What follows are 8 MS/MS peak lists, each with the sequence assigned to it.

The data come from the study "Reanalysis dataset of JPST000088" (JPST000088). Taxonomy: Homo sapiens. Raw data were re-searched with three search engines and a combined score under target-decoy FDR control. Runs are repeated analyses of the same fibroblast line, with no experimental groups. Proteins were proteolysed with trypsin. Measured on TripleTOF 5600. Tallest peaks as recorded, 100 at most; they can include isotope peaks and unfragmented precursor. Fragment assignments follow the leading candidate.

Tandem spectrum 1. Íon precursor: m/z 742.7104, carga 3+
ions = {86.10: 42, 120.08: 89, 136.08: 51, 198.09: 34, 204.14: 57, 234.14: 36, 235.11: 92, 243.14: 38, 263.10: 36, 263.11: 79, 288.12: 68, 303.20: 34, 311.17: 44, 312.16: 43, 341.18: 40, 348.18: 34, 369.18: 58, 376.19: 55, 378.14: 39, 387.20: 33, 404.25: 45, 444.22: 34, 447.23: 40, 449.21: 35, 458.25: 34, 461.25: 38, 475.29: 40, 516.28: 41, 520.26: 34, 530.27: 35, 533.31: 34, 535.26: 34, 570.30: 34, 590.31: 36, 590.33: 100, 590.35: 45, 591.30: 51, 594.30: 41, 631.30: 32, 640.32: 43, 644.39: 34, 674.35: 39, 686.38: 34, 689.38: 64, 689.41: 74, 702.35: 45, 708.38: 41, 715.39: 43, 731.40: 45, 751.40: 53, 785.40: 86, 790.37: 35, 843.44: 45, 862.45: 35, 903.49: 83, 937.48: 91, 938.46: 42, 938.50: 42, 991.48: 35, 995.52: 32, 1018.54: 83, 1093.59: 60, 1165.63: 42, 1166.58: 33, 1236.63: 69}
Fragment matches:
86.10 imm(L/I)
120.08 imm(F)
204.14 y2
235.11 a2
303.20 y3
376.19 b3
404.25 y4
447.23 b4
530.27 b5-H2O
533.31 y5
590.31 y6
689.38 y7
843.44 b8-H2O
903.49 y9
1236.63 y12
Ranked matches:
1. DFIATLEAEAFDDVVGETVGK [strong]
PTMs: none
Chemical formula: C99H152N22O36
From protein: Microtubule-associated protein 4 (MAP4, P27816)
Location: 24-44

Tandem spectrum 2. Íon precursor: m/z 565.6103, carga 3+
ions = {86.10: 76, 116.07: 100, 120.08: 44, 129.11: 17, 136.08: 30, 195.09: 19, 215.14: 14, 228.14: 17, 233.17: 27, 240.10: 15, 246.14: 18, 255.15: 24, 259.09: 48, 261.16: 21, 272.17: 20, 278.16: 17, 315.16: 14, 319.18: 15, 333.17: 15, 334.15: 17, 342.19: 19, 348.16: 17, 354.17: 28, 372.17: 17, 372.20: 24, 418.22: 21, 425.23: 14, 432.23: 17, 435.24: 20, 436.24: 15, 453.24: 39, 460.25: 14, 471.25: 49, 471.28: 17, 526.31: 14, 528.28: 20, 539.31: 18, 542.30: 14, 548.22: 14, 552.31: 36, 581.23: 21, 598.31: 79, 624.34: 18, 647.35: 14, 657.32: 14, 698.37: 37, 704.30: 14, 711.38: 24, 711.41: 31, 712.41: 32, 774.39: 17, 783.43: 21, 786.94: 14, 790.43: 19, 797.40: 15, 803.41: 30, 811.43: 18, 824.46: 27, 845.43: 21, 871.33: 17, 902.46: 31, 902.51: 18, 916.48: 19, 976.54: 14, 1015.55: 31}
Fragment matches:
86.10 imm(L/I)
136.08 imm(Y)
255.15 y2-NH3
272.17 y2
435.24 y3
598.31 y4
711.38 y5
824.46 y6
871.33 b7
Ranked matches:
1. SEMC(cam)LSYLLYYPR [strong]
PTMs: carbamidomethylation on C4
Chemical formula: C77H115N17O22S2
From protein: DBH-like monooxygenase protein 1 (MOXD1, Q6UVY6)
Location: 462-474

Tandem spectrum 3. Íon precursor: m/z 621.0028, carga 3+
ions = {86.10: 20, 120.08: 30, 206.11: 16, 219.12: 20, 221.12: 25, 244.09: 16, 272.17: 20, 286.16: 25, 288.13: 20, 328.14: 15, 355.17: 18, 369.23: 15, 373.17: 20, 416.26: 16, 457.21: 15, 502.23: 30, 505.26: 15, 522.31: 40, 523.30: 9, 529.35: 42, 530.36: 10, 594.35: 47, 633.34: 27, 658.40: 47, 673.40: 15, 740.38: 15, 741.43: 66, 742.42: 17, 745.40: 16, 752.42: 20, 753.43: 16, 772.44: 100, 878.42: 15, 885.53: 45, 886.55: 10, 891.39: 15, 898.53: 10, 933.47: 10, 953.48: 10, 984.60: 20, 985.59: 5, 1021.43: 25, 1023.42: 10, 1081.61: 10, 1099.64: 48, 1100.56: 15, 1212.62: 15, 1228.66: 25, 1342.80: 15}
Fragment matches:
86.10 imm(L/I)
120.08 imm(F)
373.17 b4
416.26 y3
502.23 b5-H2O
529.35 y4
633.34 b6
658.40 y5
772.44 y6
885.53 y7
984.60 y8
1081.61 y9-H2O
1099.64 y9
1228.66 y10
Ranked matches:
1. GDVTFLEDVLNEIQLR [strong]
PTMs: none
Chemical formula: C82H133N21O28
From protein: Probable arginine--tRNA ligase, mitochondrial (RARS2, Q5T160)
Location: 388-403

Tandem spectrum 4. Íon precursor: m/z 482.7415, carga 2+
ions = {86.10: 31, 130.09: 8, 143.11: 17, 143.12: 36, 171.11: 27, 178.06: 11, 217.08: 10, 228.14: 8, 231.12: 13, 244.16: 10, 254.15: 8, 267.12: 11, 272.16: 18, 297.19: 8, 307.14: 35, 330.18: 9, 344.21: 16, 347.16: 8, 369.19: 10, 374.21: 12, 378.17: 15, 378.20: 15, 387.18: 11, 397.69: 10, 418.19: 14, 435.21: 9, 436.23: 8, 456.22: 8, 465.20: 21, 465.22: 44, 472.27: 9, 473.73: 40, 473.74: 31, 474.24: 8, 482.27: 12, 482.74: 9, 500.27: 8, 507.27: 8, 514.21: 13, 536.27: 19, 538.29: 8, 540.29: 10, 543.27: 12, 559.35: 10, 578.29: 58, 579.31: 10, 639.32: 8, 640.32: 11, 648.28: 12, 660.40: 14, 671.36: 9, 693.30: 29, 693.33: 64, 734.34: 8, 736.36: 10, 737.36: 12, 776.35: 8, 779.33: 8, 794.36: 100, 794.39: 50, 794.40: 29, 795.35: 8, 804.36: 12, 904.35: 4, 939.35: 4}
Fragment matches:
86.10 imm(L/I)
130.09 y1-NH3
143.12 a2
171.11 b2
217.08 internal TD
244.16 a3
254.15 b3-H2O
272.16 b3
307.14 y2
347.16 y6 2+
378.17 y3
387.18 b4
397.69 y7 2+
465.22 y4
473.74 precursor-H2O 2+
474.24 precursor-H2O 2+ M+1
500.27 b5
578.29 y5
640.32 b7-H2O
693.33 y6
776.35 y7-H2O
794.36 y7
Ranked matches:
1. GLTDLSAC(cam)K [very strong]
PTMs: carbamidomethylation on C8
Chemical formula: C39H69N11O15S
From protein: Nucleolar protein 56 (NOP56, O00567)
Location: 135-143

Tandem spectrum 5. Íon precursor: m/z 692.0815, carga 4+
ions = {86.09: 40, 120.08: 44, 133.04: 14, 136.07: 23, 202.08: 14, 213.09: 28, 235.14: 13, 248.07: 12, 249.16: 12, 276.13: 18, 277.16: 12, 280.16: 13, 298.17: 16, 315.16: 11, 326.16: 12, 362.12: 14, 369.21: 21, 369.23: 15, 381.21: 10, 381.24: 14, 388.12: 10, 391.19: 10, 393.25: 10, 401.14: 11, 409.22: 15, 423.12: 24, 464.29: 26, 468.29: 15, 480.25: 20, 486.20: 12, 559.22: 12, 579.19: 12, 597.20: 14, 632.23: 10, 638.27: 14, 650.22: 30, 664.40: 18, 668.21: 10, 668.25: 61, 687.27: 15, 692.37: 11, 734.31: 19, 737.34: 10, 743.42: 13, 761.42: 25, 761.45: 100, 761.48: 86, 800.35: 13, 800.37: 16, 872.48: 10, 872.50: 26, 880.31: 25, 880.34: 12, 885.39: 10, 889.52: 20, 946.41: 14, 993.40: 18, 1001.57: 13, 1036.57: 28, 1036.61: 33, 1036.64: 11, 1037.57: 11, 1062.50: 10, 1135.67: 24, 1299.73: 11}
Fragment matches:
86.09 imm(L/I)
133.04 imm(C(cam))
136.07 imm(Y)
277.16 y2-NH3
391.19 internal NLY
393.25 y3
423.12 b3
464.29 y4
486.20 internal PDIC(cam)
579.19 b5-H2O
597.20 b5
650.22 b6-H2O
664.40 y6
668.25 b6
687.27 internal PDIC(cam)SN
761.45 y7
872.48 y8-NH3
880.31 b8
889.52 y8
993.40 b9
1036.57 y9
1037.57 y9 M+1
Ranked matches:
1. FDC(cam)SSAPDIC(cam)SNLYVFQPSLAVFK [strong]
PTMs: carbamidomethylation on C3 and carbamidomethylation on C10
Chemical formula: C125H185N29O38S2
From protein: DnaJ homolog subfamily C member 10 (DNAJC10, Q8IXB1)
Location: 401-424

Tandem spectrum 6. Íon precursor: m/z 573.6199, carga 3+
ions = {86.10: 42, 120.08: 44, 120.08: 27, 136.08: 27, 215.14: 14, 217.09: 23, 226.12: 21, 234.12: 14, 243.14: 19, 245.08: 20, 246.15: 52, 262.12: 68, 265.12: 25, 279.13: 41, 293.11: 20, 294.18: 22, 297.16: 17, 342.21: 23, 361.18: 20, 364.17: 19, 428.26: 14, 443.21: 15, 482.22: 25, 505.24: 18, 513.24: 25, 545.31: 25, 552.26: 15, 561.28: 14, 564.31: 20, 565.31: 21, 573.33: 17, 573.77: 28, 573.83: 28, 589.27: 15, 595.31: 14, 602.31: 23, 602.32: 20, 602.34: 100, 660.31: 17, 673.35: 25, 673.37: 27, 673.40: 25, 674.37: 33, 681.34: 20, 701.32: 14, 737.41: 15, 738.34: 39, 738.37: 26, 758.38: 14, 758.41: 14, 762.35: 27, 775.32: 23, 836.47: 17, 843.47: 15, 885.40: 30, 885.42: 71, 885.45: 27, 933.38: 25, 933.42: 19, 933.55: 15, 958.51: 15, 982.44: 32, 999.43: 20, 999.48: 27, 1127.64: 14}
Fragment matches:
86.10 imm(L/I)
136.08 imm(Y)
246.15 y2
265.12 a2
293.11 b2
297.16 internal APQ
361.18 y3
545.31 y5
589.27 b5
602.32 y6
660.31 b6
673.35 y7
843.47 y9
933.38 b9
958.51 y10
Ranked matches:
1. YEAPQATDGLAGALDAR [very strong]
PTMs: none
Chemical formula: C73H115N21O27
From protein: Target of Myb1 membrane trafficking protein (TOM1, O60784)
Location: 386-402

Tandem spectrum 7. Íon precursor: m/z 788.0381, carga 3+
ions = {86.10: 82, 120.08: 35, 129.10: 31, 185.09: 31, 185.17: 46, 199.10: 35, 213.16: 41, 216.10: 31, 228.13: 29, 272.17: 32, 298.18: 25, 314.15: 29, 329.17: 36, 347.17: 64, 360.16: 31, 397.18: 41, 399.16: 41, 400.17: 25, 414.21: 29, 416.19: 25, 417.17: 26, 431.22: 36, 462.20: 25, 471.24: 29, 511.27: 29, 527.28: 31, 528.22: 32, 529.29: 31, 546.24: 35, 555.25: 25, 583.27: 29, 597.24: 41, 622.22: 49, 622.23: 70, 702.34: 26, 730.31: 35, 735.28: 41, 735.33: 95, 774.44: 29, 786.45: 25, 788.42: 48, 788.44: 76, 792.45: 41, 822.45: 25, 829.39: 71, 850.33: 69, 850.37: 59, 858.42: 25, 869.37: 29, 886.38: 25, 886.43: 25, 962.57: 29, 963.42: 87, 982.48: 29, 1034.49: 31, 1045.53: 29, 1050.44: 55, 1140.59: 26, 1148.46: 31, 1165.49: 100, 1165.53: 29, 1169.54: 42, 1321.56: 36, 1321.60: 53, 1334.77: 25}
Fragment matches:
86.10 imm(L/I)
120.08 imm(F)
185.17 a2
213.16 b2
347.17 y3
462.20 y4
622.23 y5
730.31 internal PSPDWF
850.33 y7
963.42 y8
1050.44 y9
1148.46 y10-NH3
1165.49 y10
1321.56 y12
Ranked matches:
1. IVPSPDWFVGVDSLDLC(cam)DGDR [strong]
PTMs: carbamidomethylation on C17
Chemical formula: C104H156N26O35S
From protein: Spondin-2 (SPON2, Q9BUD6)
Location: 155-175

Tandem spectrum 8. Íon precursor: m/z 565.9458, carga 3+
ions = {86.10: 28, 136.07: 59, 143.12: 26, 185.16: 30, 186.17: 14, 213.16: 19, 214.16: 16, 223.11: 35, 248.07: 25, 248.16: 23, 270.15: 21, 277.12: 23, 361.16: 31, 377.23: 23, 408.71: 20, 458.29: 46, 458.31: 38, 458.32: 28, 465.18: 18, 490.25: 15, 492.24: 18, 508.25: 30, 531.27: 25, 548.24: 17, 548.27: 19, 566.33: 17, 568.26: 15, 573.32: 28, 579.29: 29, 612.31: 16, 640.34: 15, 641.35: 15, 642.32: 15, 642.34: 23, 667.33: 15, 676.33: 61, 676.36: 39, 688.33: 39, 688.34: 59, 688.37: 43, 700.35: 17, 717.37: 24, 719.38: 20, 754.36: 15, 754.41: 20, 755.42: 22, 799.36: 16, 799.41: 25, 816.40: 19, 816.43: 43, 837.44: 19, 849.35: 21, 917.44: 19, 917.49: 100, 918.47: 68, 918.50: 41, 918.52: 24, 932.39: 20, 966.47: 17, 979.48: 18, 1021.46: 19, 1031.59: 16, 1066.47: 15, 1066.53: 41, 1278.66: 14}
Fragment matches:
86.10 imm(L/I)
136.07 imm(Y)
143.12 a2
248.16 y2
361.16 internal LSC(cam)
408.71 y7 2+
458.29 y4
490.25 y8 2+
573.32 y5
612.31 b6-H2O
688.34 y6
717.37 b7
754.36 y13-H2O 2+
816.40 y7
979.48 y8
1278.66 y11
Ranked matches:
1. GLSC(cam)LVSYQDDPLTK [very strong]
PTMs: carbamidomethylation on C4
Chemical formula: C73H118N18O26S
From protein: Signal transducer and activator of transcription 2 (STAT2, P52630)
Location: 281-295